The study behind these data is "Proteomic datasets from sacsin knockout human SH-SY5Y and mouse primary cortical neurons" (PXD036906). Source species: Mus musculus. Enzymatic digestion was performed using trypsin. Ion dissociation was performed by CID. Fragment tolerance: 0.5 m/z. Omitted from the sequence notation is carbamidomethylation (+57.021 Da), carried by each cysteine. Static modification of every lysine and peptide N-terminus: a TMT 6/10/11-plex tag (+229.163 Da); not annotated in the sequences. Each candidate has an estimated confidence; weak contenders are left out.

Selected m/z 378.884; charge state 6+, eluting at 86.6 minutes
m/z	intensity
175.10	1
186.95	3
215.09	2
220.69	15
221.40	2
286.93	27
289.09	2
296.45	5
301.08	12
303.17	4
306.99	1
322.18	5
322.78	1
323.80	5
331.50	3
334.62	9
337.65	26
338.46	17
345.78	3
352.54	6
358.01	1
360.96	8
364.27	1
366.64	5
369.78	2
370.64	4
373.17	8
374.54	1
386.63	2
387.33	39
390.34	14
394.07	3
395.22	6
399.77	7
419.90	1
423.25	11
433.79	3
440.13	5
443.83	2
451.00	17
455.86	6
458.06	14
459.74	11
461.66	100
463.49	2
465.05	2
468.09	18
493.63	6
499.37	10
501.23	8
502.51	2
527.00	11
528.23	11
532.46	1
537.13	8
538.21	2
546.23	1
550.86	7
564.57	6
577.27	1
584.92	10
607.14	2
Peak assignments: [(303.17, "y2 +QR"), (440.13, "y3 +H"), (220.69, "y3^2"), (459.74, "y7^2"), (528.23, "y8^2 +H"), (584.92, "y9^2 +I"), (390.34, "y9^3"), (461.66, "y11^3 +DV"), (301.08, "b1 +A"), (337.65, "b4^2 +VHH"), (387.33, "b5^2 +V"), (550.86, "b8^2 +LDV"), (423.25, "y3-NH3 or y10^3")]
Likeliest peptide: AVHHVLDVIHEVLHHQR [99%]
PTMs: only the fixed ones
Bond coverage: 9 of 16
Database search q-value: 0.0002
Species: Mus musculus